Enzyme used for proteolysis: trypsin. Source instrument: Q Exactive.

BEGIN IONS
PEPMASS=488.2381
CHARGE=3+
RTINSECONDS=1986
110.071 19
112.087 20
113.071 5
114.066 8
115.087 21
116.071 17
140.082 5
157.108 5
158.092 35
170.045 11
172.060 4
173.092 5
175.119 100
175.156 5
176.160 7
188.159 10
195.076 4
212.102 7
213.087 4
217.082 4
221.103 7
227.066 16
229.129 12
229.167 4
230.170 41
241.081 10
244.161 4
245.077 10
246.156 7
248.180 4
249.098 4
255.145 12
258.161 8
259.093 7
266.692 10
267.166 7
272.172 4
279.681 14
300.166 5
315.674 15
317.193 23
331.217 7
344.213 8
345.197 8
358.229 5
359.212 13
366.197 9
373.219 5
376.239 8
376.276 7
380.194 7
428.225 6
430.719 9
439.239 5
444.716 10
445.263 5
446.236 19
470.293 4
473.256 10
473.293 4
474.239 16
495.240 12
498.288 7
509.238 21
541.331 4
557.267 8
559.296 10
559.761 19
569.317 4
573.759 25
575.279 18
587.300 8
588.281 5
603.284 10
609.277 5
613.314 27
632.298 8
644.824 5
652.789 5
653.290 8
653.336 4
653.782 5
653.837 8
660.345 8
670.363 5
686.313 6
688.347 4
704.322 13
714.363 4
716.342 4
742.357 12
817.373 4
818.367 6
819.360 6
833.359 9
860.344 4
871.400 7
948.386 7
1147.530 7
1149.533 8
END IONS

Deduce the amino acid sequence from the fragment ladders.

Precursor (3+) at m/z 488.2381: neutral mass 1461.692 Da.

y-ion ladder, read starting at the C-terminus, from H2O plus a proton (19.018):
y1 175.119: +156.101 = R
y2 246.156: +71.037 = A
y3 317.193: +71.037 = A
y4 446.236: +129.043 = E
y5 575.279: +129.043 = E
y6 704.322: +129.043 = E
y7 833.359: +129.037 = E
y8 948.386: +115.027 = D
From the final y ion to the full peptide (MH+): 514.31 = a mass that would fit E + R, or V + W, after taking off the terminal +229.16

Sequence with mass gaps: [514.31]DEEEEAAR.

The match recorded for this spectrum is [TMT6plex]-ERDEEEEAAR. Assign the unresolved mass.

514.31 = [TMT6plex]-ER (calculated 514.307)
Total: 1461.690 Da calculated, 1461.692 Da from the precursor.

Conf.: 0.99
Labelled peaks:
- Imm-R-NH3, 112.087
- y1-H2O, 157.108
- y1-NH3, 158.092
- y1, 175.119
- int DE-CO, 217.082
- int DE-H2O, 227.066
- y2-NH3, 229.129
- whole tag, 230.170
- int EE-H2O, 241.081
- int DE, 245.077
- y2, 246.156
- b2(2+), 258.161
- int EE, 259.093
- y3-NH3, 300.166
- b3(2+), 315.674
- y3, 317.193
- a1, 331.217
- b1, 359.212
- b4(2+), 380.194
- y4-H2O, 428.225
- b5(2+), 444.716
- y4, 446.236
- b2-NH3, 498.288
- b6(2+), 509.238
- y5-H2O, 557.267
- b7(2+), 573.759
- y5, 575.279
- b8(2+), 609.277
- b3-NH3, 613.314
- y6-H2O, 686.313
- y6, 704.322
- b4-NH3, 742.357
- y7, 833.359
- b5-NH3, 871.400
- y8, 948.386